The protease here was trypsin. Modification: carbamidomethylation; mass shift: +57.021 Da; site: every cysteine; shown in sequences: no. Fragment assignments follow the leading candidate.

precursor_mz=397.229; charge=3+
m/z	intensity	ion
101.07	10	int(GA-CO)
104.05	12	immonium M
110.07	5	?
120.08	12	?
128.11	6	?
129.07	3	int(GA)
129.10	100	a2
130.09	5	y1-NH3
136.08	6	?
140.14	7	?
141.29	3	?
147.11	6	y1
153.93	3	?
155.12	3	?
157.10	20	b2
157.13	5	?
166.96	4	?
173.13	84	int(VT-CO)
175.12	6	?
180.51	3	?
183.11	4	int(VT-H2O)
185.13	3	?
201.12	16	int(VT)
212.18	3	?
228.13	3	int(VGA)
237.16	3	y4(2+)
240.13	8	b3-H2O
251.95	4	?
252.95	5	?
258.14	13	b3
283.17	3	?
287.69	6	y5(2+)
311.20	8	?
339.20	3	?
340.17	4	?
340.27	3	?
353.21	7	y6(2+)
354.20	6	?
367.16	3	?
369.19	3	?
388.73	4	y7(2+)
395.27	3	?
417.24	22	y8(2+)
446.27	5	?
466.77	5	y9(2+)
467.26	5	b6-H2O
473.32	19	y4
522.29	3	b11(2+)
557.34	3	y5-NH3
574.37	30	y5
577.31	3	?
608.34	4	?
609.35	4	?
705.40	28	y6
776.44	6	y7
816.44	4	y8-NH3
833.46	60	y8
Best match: GVTVGAMTGLRK
Certainty: 99%
PTMs: none | Calculated monoisotopic mass: 1188.6649 Da | Intensity explained: 79% | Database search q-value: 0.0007 | Observed mass: 1188.665 Da | Order not fixed by the main ion series: G1-V2, G9-R11